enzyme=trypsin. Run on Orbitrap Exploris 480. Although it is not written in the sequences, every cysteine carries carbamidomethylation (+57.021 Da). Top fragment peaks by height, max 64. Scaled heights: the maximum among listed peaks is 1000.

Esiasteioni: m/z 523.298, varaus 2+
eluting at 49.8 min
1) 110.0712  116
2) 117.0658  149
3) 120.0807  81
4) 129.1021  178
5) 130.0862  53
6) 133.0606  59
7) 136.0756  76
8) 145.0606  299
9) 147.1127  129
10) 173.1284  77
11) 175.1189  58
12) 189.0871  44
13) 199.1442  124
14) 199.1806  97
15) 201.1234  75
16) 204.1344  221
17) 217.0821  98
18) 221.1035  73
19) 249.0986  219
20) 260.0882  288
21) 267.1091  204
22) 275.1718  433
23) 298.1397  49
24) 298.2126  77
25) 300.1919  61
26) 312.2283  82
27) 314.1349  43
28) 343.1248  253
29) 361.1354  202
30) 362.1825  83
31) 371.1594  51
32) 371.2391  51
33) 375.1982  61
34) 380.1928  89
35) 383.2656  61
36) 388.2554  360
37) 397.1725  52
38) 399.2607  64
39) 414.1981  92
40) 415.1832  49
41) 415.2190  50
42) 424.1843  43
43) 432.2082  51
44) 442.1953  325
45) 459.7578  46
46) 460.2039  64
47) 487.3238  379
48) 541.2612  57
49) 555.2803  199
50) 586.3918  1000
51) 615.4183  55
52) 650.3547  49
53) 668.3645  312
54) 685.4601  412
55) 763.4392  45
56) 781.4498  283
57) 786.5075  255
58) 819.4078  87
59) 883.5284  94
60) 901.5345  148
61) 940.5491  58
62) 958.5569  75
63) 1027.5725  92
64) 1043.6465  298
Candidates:
#1 SGDTVVVIAGK, near certain, 99%
Monoisotopic mass: 1044.5815 Da
Observed mass: 1044.581 Da
Stretches of unproven order: none
Assignments:
1) 110.0712  116 (n/a)
2) 117.0658  149 (a2)
3) 120.0807  81 (n/a)
4) 129.1021  178 (y1-H2O)
5) 130.0862  53 (y1-NH3)
6) 133.0606  59 (n/a)
7) 136.0756  76 (n/a)
8) 145.0606  299 (b2)
9) 147.1127  129 (y1)
10) 173.1284  77 (TV-CO internal)
11) 175.1189  58 (n/a)
12) 189.0871  44 (DT-CO internal)
13) 199.1442  124 (VV internal)
14) 199.1806  97 (n/a)
15) 201.1234  75 (TV internal)
16) 204.1344  221 (y2)
17) 217.0821  98 (DT internal)
18) 221.1035  73 (n/a)
19) 249.0986  219 (n/a)
20) 260.0882  288 (b3)
21) 267.1091  204 (n/a)
22) 275.1718  433 (y3)
23) 298.1397  49 (n/a)
24) 298.2126  77 (VVV internal)
25) 300.1919  61 (TVV internal)
26) 312.2283  82 (VVI internal)
27) 314.1349  43 (n/a)
28) 343.1248  253 (b4-H2O)
29) 361.1354  202 (b4)
30) 362.1825  83 (n/a)
31) 371.1594  51 (n/a)
32) 371.2391  51 (n/a)
33) 375.1982  61 (n/a)
34) 380.1928  89 (n/a)
35) 383.2656  61 (VVIA internal)
36) 388.2554  360 (y4)
37) 397.1725  52 (n/a)
38) 399.2607  64 (TVVV internal)
39) 414.1981  92 (n/a)
40) 415.1832  49 (n/a)
41) 415.2190  50 (DTVV internal)
42) 424.1843  43 (n/a)
43) 432.2082  51 (a5)
44) 442.1953  325 (b5-H2O)
45) 459.7578  46 (n/a)
46) 460.2039  64 (b5)
47) 487.3238  379 (y5)
48) 541.2612  57 (b6-H2O)
49) 555.2803  199 (n/a)
50) 586.3918  1000 (y6)
51) 615.4183  55 (n/a)
52) 650.3547  49 (n/a)
53) 668.3645  312 (n/a)
54) 685.4601  412 (y7)
55) 763.4392  45 (n/a)
56) 781.4498  283 (n/a)
57) 786.5075  255 (y8)
58) 819.4078  87 (n/a)
59) 883.5284  94 (y9-H2O)
60) 901.5345  148 (y9)
61) 940.5491  58 (y10-H2O)
62) 958.5569  75 (y10)
63) 1027.5725  92 (n/a)
64) 1043.6465  298 (n/a)